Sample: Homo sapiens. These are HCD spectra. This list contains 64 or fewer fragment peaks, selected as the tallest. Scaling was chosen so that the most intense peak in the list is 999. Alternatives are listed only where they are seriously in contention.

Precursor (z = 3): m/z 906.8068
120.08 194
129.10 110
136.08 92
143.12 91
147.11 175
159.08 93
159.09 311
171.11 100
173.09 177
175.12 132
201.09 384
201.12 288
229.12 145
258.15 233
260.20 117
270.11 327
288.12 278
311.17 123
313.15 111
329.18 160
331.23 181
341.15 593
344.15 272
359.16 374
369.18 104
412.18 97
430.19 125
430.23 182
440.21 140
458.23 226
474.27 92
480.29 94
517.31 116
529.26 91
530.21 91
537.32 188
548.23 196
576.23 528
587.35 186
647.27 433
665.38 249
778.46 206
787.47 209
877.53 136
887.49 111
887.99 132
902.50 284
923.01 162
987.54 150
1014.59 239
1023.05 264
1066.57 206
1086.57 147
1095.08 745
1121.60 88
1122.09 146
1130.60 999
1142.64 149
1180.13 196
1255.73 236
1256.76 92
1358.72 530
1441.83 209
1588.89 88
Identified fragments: 147.11: y1 | 480.29: y4 | 537.32: y5 | 665.38: y7 | 778.46: y8 | 877.53: y9 | 1014.59: y10 | 1142.64: y11 | 1255.73: y12 | 1441.83: y14 | 1588.89: y15 | 887.49: y17^2 | 923.01: y18^2 | 987.54: y19^2 | 1023.05: y20^2 | 1066.57: y21^2 | 1095.08: y22^2 | 1130.60: y23^2 | 1180.13: y24^2 | 201.09: b2 | 288.12: b3 | 359.16: b4 | 458.23: b5 | 529.26: b6 | 129.10: y1-H2O | 1086.57: y22-NH3^2 | 1121.60: y23-H2O^2 | 1122.09: y23-NH3^2 | 270.11: b3-H2O | 341.15: b4-H2O | 440.21: b5-H2O | 173.09: a2 | 430.23: a5 | 143.12: AV-CO internal | 159.08: SA internal | 171.11: AV internal | 258.15: SAV internal | 329.18: SAVA internal | 120.08: immonium F | 887.99: y17^2 isotope
Top candidate: AESAVAGSAEANAFSVLQHVLGAGPHVK isolated at M+1
Chance of being right: 90%
Other candidates: -
Mods: none; Chemical formula: C119H189N35O38; Calculated monoisotopic mass: 2716.3933 Da; Intensity explained: 65%; Protein match: Cytochrome b-c1 complex subunit 2, mitochondrial (UQCRC2, P22695); Protein positions: 273-300; Organism: Homo sapiens; Precursor neutral mass: 2717.399 Da (M+1 peak); Residues whose order the peaks leave open: A1-E2, N12-A13, S15-V16, G22-A23, P25-V27